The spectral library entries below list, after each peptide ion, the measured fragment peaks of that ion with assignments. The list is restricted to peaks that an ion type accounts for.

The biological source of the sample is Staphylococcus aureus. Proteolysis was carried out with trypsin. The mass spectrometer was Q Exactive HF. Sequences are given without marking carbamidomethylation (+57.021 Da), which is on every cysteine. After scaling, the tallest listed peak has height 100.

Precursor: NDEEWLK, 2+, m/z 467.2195
> [84.045,36] imm E-H2O
> [84.081,61] imm K-NH3
> [86.097,100] imm L/I
> [87.056,64] a1
> [88.040,49] imm D
> [102.055,28] imm E
> [129.103,57] y1-H2O
> [130.087,72] y1-NH3
> [147.113,94] y1
> [159.092,83] imm W
> [202.082,16] a2
> [213.051,20] b2-NH3
> [230.077,15] b2
> [242.186,9] y2-H2O
> [260.197,44] y2
> [374.119,15] int. DEE
> [446.276,20] y3
> [557.308,15] y4-H2O
> [575.320,12] y4
Posterior probability: 0.99

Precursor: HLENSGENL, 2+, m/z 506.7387
> [84.045,27] imm E-H2O
> [86.097,100] imm L/I
> [87.056,25] imm N
> [102.056,33] imm E
> [110.072,58] imm H
> [132.102,17] y1
> [223.156,34] a2
> [228.135,7] y2-H2O
> [229.119,15] y2-NH3
> [246.146,7] y2
> [251.151,54] b2
> [282.133,17] b5-H2O++
> [362.182,21] b3-H2O
> [380.193,10] b3
> [494.236,11] b4
> [563.258,7] b5-H2O
> [581.268,6] b5
> [620.279,7] b6-H2O
> [638.288,10] b6
> [767.332,8] b7
Posterior probability: 0.99

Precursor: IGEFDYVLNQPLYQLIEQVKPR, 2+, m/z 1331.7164
> [187.072,6] int. GE
> [211.144,3] int. PL
> [235.144,4] int. YV-CO
> [251.104,4] int. DY-CO
> [263.139,5] int. YV
> [272.172,22] y2
> [279.097,6] int. DY
> [300.155,5] b3
> [334.139,4] int. GEF
> [356.194,3] int. LNQ
> [376.223,3] int. YVL
> [378.166,6] int. DYV
> [400.266,12] y3
> [426.166,5] int. FDY
> [447.223,3] b4
> [449.167,5] int. GEFD
> [499.336,6] y4
> [525.234,4] int. FDYV
> [544.241,7] b5-H2O
> [562.251,5] b5
> [615.353,3] int. PLYQL
> [627.394,13] y5
> [697.319,5] a6
> [725.314,11] b6
> [728.432,5] int. PLYQLI
> [756.439,12] y6
> [796.390,5] a7
> [806.369,3] b7-H2O
> [824.384,10] b7
> [869.519,9] y7
> [982.603,8] y8
> [1034.487,3] b9-NH3
> [1093.637,4] y9-NH3
> [1110.667,13] y9
> [1179.570,5] b10
> [1273.729,14] y10
> [1386.803,6] y11
> [1466.835,9] y12-NH3
> [1483.863,100] y12
> [1594.895,9] y13-NH3
> [1611.921,19] y13
> [1708.930,7] y14-NH3
> [1709.939,8] y14-NH3 isotope
> [1725.963,38] y14
> [1822.020,6] y15-NH3
> [1839.054,33] y15
> [1938.105,9] y16
Posterior probability: 0.99